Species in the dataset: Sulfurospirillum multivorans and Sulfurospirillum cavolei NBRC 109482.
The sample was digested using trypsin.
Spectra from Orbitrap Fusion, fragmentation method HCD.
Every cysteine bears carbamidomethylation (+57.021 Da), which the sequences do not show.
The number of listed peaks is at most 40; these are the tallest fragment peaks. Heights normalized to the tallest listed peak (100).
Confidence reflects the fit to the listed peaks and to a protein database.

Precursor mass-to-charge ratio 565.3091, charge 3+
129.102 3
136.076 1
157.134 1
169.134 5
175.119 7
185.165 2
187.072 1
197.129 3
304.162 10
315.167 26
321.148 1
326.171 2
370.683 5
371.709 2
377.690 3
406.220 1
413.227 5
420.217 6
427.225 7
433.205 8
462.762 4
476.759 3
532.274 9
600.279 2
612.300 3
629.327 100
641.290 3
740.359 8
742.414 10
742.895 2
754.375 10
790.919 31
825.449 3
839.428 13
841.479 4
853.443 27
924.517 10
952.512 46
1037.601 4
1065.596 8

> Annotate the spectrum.
mz,ion
175.119,y1 +R
304.162,y2 +E
433.205,y3 +E
532.274,y4 +V
629.327,y5 +P
315.167,y5++
742.414,y6 +I
371.709,y6++
841.479,y7 +V
790.919,y13++
754.375,b6
377.690,b6++
853.443,b7 +V
427.225,b7++
952.512,b8 +V
476.759,b8++
1065.596,b9 +I
612.300,y5-NH3
825.449,a7
924.517,a8
1037.601,a9
169.134,internal PV-CO
197.129,internal PV
326.171,internal PVE
641.290,internal PEREE
740.359,internal PEREEV

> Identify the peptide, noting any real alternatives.
IPEREEVVIPVEER, probability 99%

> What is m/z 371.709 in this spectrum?
For m/z 371.709, the assignment is y6++: the last 6 residues (IPVEER), charge 2+.